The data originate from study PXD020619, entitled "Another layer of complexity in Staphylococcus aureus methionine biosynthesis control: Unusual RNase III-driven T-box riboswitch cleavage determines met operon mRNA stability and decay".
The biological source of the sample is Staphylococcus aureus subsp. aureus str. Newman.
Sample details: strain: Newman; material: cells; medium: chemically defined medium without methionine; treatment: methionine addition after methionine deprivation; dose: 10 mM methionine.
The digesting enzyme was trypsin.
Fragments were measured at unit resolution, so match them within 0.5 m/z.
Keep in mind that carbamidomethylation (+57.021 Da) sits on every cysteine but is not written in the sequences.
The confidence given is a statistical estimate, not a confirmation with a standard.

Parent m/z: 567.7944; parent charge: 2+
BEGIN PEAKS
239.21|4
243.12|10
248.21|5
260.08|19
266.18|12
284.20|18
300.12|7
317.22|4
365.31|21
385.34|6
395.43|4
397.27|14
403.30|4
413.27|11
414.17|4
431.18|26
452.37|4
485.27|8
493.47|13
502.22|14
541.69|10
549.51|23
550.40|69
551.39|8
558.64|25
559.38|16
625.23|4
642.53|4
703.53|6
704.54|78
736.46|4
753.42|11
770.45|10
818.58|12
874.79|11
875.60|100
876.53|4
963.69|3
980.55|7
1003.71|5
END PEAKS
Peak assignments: 243.12 (b2-NH3); 260.08 (b2); 300.12 (b3-NH3); 317.22 (b3); 365.31 (y3); 403.30 (a4); 413.27 (b4-H2O); 431.18 (b4); 493.47 (y4); 625.23 (b6-NH3); 642.53 (b6); 704.54 (y6); 753.42 (b7-NH3); 770.45 (b7); 818.58 (y7); 875.60 (y8); 876.53 (y8 isotope); 963.69 (b9-NH3); 980.55 (b9); 1003.71 (y9)
Best candidate: MQGNPNQPIK[Label:13C(6)15N(2)]
ID confidence: firm
Other candidates: none found
Modified residues: a heavy SILAC label on K10; Calculated monoisotopic mass: 1133.5743 Da; Precursor mass error: -0.0 ppm; Share of listed intensity explained: 57%; Bond coverage: 7 of 9; Protein: Histidine--tRNA ligase (hisS, A6QHH3); Organism: Staphylococcus aureus